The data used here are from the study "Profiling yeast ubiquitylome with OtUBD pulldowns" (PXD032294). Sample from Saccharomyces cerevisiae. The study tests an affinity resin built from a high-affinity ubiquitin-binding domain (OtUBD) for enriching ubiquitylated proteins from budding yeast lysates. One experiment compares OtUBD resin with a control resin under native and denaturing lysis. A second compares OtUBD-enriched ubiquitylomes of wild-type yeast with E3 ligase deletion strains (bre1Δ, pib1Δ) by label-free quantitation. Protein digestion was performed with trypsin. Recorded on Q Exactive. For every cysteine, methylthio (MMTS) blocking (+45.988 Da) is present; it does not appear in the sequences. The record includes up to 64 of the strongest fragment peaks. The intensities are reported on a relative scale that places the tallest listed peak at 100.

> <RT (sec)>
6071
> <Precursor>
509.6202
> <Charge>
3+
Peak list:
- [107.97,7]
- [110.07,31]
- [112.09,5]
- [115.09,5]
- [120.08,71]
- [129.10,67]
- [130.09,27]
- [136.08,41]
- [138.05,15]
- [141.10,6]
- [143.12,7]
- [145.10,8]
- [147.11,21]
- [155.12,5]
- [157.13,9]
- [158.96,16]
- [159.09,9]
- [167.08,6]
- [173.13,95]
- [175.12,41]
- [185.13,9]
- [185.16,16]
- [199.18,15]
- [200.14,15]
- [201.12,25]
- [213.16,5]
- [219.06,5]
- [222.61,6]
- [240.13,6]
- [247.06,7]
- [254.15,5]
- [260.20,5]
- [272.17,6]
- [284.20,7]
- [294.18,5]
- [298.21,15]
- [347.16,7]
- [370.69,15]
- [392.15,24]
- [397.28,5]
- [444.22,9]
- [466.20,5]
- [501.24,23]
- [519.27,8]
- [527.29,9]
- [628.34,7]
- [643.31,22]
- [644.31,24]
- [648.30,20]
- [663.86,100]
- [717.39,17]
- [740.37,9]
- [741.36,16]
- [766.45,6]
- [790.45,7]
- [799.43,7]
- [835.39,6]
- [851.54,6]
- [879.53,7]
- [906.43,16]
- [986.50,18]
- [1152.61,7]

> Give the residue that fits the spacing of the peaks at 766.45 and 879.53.
Difference 113.08, in line with leucine or isoleucine (L/I) (residue mass 113.08).

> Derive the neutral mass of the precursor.
It comes to 1525.839 Da, via (m/z − 1.00728) × 3.

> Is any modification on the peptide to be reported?
No, there is none to report.

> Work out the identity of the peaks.
175.12 (y1) | 347.16 (y3) | 444.22 (y4) | 222.61 (y4^2+) | 501.24 (y5) | 648.30 (y6) | 986.50 (y10) | 628.34 (y12^2+) | 663.86 (y13^2+) | 201.12 (b2) | 766.45 (b8) | 879.53 (b9) | 254.15 (b3-H2O) | 173.13 (a2) | 851.54 (a9) | 157.13 (internal-AL-CO) | 185.13 (internal-AL) | 284.20 (internal-VAL) | 112.09 (imm. R-NH3) | 120.08 (imm. F)

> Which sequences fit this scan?
TVALRPAGIFGPGDR
Match confidence: 99%
Also possible: none found